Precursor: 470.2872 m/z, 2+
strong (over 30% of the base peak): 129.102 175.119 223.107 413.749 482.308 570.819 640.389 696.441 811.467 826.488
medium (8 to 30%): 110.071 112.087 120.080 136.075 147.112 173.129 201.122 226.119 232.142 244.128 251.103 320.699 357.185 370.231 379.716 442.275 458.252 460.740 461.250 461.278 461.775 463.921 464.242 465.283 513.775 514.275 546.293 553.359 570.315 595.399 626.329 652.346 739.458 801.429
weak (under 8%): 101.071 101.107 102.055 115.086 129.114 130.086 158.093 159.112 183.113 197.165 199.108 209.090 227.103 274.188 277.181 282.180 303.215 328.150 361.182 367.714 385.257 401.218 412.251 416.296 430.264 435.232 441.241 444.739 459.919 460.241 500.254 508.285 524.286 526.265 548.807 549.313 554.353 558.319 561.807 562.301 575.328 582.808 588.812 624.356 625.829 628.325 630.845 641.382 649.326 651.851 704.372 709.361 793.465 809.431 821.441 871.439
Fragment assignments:
- 175.119: y1 +R
- 385.257: y3 +PI
- 482.308: y4 +P
- 595.399: y5 +L
- 696.441: y6 +T
- 811.467: y7 +D
- 244.128: b2 +KD
- 158.093: y1-NH3
- 465.283: y4-NH3
- 793.465: y7-H2O
- 226.119: b2-H2O
- 227.103: b2-NH3
- 328.150: b3-NH3
- 441.241: b4-NH3
- 101.107: a1
- 461.278: prec-H2O 2+
- 461.775: prec-NH3 2+
- 112.087: imm R-NH3
- 129.114: imm R
Leading candidate: KDTLPPIR
Probability correct: 99%
Modified residues: none | Elemental formula: C42H74N12O12 | Monoisotopic mass: 938.5549 Da | Protein: Thioredoxin domain (Amuc_1841, B2UN47) | Residues: 252-259

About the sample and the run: Origin (species): Akkermansia muciniphila ATCC BAA-835. Sample details: strain: MucT (ATCC BAA-835); material: cells; medium: basal medium; treatment: vehicle control; time: 21 h. enzyme=trypsin. MS/MS on Orbitrap Exploris 480, fragmentation by HCD.